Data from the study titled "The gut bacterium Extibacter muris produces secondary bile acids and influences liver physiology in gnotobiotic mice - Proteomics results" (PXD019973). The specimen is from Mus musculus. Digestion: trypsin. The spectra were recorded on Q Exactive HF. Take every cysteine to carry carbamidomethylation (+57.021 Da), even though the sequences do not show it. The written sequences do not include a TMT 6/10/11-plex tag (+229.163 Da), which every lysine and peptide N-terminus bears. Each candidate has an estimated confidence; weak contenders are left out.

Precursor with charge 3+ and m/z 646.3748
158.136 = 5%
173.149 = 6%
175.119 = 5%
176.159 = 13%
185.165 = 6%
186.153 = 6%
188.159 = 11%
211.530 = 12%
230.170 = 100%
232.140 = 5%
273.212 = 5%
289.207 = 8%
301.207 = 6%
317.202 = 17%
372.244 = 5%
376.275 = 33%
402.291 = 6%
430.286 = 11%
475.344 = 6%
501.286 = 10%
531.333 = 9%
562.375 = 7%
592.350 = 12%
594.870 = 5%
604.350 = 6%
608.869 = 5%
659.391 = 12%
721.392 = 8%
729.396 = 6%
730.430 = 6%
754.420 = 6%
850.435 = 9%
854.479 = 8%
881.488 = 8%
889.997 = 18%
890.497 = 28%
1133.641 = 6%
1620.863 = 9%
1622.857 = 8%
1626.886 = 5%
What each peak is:
376.275	y1+ +K
592.350	y3+ +SE
721.392	y4+ +E
850.435	y5+ +E
604.350	y6++ +K
754.420	y9++ +TQA
317.202	b1+ +S
430.286	b2+ +L
531.333	b3+ +T
659.391	b4+ +Q
730.430	b5+ +A
608.869	b7++ +KE
289.207	a1+
402.291	a2+
230.170	whole tag
Putative IDs:
1. SLTQAKEESEK | 99%
PTMs: only the fixed ones
Calculated monoisotopic mass: 1936.1086 Da
Precursor error: -3.1 ppm
Backbone bonds with an ion: 9 of 10
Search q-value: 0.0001
From protein: Ribosome-binding protein 1 (Rrbp1, Q99PL5)
Organism: Mus musculus
Observed mass: 1936.103 Da